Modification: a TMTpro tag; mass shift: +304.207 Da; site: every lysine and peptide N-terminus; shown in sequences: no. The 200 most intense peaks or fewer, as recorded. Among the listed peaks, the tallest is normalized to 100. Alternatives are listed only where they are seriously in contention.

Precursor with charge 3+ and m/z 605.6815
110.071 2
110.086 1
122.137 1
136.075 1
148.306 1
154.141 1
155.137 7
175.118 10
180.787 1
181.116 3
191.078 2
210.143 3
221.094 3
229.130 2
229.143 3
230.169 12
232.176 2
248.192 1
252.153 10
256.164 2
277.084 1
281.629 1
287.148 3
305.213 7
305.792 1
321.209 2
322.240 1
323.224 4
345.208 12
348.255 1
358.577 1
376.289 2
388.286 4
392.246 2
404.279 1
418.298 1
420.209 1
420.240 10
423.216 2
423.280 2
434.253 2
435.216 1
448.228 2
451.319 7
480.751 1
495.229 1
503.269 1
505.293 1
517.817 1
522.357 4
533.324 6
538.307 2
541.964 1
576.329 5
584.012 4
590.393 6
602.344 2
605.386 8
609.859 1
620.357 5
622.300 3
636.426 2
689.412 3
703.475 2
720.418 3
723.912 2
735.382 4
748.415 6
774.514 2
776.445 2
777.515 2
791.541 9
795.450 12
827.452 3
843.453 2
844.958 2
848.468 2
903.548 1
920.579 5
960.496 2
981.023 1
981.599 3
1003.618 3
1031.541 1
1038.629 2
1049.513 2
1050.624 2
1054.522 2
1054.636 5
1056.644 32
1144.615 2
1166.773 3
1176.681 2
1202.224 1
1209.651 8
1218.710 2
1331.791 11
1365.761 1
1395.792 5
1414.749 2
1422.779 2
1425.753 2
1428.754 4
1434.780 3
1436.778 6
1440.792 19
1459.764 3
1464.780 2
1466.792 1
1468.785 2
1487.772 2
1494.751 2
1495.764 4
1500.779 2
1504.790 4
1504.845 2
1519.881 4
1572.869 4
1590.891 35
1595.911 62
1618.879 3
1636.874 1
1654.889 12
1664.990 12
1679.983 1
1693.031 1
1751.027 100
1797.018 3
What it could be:
1) DLSQM(+15.99)EALKR 0.90
PTMs: oxidation on M5 | Error: +0.5 ppm | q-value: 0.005 | Source protein: Dysferlin (Dysf, Q9ESD7) | Location: 1059-1068 | Observed mass: 1814.023 Da
Identified fragments:
175.118,y1
791.541,y4
920.579,y5
1395.792,y9
420.240,b1
533.324,b2
620.357,b3
748.415,b4
590.393,y2-NH3
703.475,y3-NH3
774.514,y4-NH3
903.548,y5-NH3
1003.618,y6-CH4SO
1218.710,y8-CH4SO
1331.791,y9-CH4SO
602.344,b3-H2O
960.496,b6-CH4SO
1144.615,b8-CH4SO
392.246,a1
720.418,a4
305.213,tag ion

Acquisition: Organism: Mus musculus. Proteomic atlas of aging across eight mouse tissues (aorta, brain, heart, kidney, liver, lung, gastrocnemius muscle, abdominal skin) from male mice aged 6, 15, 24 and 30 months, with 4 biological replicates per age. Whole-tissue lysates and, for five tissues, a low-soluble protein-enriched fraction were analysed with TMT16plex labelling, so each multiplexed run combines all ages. Protease for the digest: trypsin. Mass spectrometer: Orbitrap Fusion Lumos.